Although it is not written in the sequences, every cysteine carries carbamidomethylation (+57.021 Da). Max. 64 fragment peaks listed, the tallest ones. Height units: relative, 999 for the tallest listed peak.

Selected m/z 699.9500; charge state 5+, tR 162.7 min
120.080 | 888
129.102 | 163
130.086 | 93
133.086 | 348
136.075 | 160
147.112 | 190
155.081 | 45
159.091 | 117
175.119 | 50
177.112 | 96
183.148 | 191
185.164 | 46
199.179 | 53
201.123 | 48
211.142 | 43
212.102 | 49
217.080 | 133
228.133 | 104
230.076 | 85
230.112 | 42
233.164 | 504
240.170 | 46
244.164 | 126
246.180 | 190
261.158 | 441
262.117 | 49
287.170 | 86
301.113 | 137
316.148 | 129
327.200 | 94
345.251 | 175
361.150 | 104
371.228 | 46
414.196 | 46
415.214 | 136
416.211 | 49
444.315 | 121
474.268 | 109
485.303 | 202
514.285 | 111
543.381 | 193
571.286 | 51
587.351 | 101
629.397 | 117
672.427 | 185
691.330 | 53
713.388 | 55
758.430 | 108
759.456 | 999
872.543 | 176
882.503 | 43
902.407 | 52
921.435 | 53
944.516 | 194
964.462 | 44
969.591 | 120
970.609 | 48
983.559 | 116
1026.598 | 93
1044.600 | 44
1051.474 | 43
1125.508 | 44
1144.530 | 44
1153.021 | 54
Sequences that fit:
#1 LFVGGLNFN[Deamidated]TDEQALEDHFSSFGPISEVVVVK, speculative, 30%
#2 LFVGGLN[Deamidated]FNTDEQALEDHFSSFGPISEVVVVK, speculative, 20%
#3 LFVGGLNFNTDEQALEDHFSSFGPISEVVVVK via the M+1 peak, speculative, 20%
#4 LFVGGLNFNTDEQ[Deamidated]ALEDHFSSFGPISEVVVVK, speculative, 15%
Neutral mass: 3494.714 Da
Marked peaks (top candidate):
120.080 | 888 F immonium
129.102 | 163 y1-H2O
130.086 | 93 y1-NH3
133.086 | 348 n/a
136.075 | 160 n/a
147.112 | 190 y1
155.081 | 45 int. GP
159.091 | 117 n/a
175.119 | 50 n/a
177.112 | 96 n/a
183.148 | 191 int. PI-CO
185.164 | 46 n/a
199.179 | 53 n/a
201.123 | 48 int. IS
211.142 | 43 int. PI
212.102 | 49 n/a
217.080 | 133 int. N[Deamidated]T
228.133 | 104 int. LN
230.076 | 85 n/a
230.112 | 42 n/a
233.164 | 504 a2
240.170 | 46 n/a
244.164 | 126 n/a
246.180 | 190 y2
261.158 | 441 b2
262.117 | 49 int. NF
287.170 | 86 n/a
301.113 | 137 n/a
316.148 | 129 int. SEV
327.200 | 94 int. VGGL
345.251 | 175 y3
361.150 | 104 n/a
371.228 | 46 y7-H2O 2+
414.196 | 46 n/a
415.214 | 136 int. SEVV
416.211 | 49 n/a
444.315 | 121 y4
474.268 | 109 b5
485.303 | 202 y9 2+
514.285 | 111 n/a
543.381 | 193 y5
571.286 | 51 n/a
587.351 | 101 b6
629.397 | 117 n/a
672.427 | 185 y6
691.330 | 53 n/a
713.388 | 55 n/a
758.430 | 108 n/a
759.456 | 999 y7
872.543 | 176 y8
882.503 | 43 n/a
902.407 | 52 n/a
921.435 | 53 n/a
944.516 | 194 n/a
964.462 | 44 n/a
969.591 | 120 y9
970.609 | 48 n/a
983.559 | 116 n/a
1026.598 | 93 n/a
1044.600 | 44 n/a
1051.474 | 43 n/a
1125.508 | 44 n/a
1144.530 | 44 n/a
1153.021 | 54 b21-H2O 2+

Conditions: Sample source (organism): Homo sapiens. Recorded for this sample: run type: fraction series; strain: HEK293; material: cells; dose: 1 mg peptide; fraction: 01. The digesting enzyme was trypsin. Fragmentation method: HCD.